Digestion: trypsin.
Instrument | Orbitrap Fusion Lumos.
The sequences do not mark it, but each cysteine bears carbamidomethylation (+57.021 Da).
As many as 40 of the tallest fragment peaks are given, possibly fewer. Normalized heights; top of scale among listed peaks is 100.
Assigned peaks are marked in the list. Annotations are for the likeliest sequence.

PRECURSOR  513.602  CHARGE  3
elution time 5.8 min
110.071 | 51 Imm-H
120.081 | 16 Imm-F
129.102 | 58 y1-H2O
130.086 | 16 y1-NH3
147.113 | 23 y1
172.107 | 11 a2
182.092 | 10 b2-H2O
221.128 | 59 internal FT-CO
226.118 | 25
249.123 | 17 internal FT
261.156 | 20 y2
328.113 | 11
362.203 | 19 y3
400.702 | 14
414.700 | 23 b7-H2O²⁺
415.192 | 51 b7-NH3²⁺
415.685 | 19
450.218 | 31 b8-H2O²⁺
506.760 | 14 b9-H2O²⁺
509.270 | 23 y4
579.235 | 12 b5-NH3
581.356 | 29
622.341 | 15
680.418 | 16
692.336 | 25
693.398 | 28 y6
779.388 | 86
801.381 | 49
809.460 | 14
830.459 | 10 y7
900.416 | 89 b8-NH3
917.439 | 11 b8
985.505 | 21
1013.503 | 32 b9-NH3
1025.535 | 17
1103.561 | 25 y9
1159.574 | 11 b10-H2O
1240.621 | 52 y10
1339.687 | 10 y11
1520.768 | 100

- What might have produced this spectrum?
  - QAVHCIHAIFTNK: 0.99

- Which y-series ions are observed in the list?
  y1, y2, y3, y4, y6, y7, y9, y10 and y11.